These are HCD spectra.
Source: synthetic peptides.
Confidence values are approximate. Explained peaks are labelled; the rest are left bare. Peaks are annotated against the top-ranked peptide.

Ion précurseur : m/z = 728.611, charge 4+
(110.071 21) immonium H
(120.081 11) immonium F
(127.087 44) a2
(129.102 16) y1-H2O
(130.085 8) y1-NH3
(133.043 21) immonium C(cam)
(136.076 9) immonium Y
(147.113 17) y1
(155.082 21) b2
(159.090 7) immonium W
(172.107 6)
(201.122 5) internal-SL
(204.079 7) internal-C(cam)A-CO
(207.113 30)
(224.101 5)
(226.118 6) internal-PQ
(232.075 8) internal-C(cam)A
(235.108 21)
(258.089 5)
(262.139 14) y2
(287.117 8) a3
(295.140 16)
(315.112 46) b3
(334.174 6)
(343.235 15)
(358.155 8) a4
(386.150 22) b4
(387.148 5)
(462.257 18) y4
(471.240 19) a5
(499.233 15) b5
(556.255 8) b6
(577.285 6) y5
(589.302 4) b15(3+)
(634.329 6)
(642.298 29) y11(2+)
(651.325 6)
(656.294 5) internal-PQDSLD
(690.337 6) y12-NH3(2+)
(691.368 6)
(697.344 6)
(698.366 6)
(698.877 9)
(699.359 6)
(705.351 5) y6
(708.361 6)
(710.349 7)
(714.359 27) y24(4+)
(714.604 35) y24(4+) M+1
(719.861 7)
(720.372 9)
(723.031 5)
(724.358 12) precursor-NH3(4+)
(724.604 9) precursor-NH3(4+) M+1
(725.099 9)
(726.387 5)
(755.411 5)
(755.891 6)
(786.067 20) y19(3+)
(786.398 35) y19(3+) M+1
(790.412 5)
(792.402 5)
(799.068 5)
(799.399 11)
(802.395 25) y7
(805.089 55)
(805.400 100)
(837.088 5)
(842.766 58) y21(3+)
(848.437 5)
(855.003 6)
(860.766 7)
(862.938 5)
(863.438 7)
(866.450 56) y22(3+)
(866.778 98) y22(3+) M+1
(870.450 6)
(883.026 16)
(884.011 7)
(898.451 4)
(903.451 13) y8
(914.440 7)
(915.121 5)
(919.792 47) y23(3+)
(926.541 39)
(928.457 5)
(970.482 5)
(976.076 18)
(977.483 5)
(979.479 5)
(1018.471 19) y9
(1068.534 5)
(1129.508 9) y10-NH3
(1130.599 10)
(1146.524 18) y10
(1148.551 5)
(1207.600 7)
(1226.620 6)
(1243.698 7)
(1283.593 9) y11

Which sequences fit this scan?
1. GPC(cam)ALGPFPRYIWIHQDTPQDSLDK, 99%